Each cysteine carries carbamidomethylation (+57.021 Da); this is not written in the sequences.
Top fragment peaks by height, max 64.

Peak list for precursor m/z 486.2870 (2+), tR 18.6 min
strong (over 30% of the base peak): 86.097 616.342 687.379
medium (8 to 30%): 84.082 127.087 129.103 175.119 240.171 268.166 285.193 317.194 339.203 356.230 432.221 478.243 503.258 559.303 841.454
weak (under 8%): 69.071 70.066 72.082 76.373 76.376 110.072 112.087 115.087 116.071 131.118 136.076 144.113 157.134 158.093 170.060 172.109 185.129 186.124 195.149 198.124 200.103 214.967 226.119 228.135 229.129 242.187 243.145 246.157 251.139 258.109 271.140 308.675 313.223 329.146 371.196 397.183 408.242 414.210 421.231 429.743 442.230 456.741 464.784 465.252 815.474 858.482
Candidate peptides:
* IK[+43.0058]ALADAAR 0.75
* [+43.0058]-IKALADAAR 0.15
Neutral mass: 970.559 Da
Peak annotations (best match): imm L/I at 86.097; y7+ at 687.379; y6+ at 616.342; y5+ at 503.258; y3+ at 317.194; y1+ at 175.119; b2-NH3+ at 268.166; b2+ at 285.193; b3-NH3+ at 339.203; y4+ at 432.221; y8-NH3+ at 841.454; b3+ at 356.230; y4-H2O+ at 414.210; AL internal at 185.129; AL-CO internal at 157.134; y6++ at 308.675; y8+ at 858.482; y1-NH3+ at 158.093; imm R-NH3 at 112.087; y2+ at 246.157; ADA internal at 258.109; ALAD internal at 371.196; y8++ at 429.743; y2-NH3+ at 229.129; ADAA internal at 329.146; K[+43.0058]A internal at 243.145; y8-NH3++ at 421.231

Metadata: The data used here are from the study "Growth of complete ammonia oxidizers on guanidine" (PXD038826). In terms of species, the sample is from Candidatus Nitrospira inopinata. The protein sample was treated with trypsin for digestion. The peptide ions were fragmented by HCD; the mass spectrometer was Q Exactive HF.